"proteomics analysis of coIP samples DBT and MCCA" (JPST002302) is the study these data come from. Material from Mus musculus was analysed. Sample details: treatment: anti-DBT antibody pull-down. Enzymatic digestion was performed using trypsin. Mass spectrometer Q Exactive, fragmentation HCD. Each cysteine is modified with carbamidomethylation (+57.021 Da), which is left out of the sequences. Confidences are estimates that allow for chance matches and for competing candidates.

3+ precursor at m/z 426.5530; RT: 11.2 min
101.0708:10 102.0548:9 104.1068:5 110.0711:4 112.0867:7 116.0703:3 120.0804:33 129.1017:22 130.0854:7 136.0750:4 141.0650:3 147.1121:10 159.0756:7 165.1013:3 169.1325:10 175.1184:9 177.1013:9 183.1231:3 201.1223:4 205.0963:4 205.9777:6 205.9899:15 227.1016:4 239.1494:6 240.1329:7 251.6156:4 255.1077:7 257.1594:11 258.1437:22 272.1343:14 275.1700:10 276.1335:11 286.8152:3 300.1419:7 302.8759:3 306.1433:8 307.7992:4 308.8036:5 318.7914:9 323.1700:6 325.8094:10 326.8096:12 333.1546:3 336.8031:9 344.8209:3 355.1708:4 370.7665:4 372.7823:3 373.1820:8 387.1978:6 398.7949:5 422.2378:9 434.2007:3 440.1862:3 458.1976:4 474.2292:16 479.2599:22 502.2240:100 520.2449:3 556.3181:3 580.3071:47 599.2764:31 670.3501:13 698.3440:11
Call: DRTEPVTGFQK (secure, 99%)
Modifications: none
Chemical formula: C55H88N16O19
Calculated monoisotopic mass: 1276.6412 Da
Precursor mass error: -3.1 ppm
Explained intensity: 76%
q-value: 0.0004
Organism: Mus musculus
Order not shown by the fragments: D1-R2
Fragment assignments:
y1: 147.11
y2: 275.17
y3: 422.24
y4: 479.26
y4++: 240.13
y5: 580.31
b2: 272.13
b3: 373.18
b4: 502.22
b4++: 251.62
b5: 599.28
b5++: 300.14
b6: 698.34
y1-H2O: 129.10
y1-NH3: 130.09
y2-H2O: 257.16
y2-NH3: 258.14
b2-NH3: 255.11
b3-H2O: 355.17
a4: 474.23
a6: 670.35
int(TG-H2O): 141.07
int(TG): 159.08
int(GF-CO): 177.10
int(VT): 201.12
int(GF): 205.10
int(EP): 227.10
int(FQ): 276.13
int(TGF): 306.14
int(GFQ): 333.15
int(RTE): 387.20
int(TGFQ): 434.20
Imm-Q: 101.07
Imm-E: 102.05
Imm-R-NH3: 112.09
Imm-F: 120.08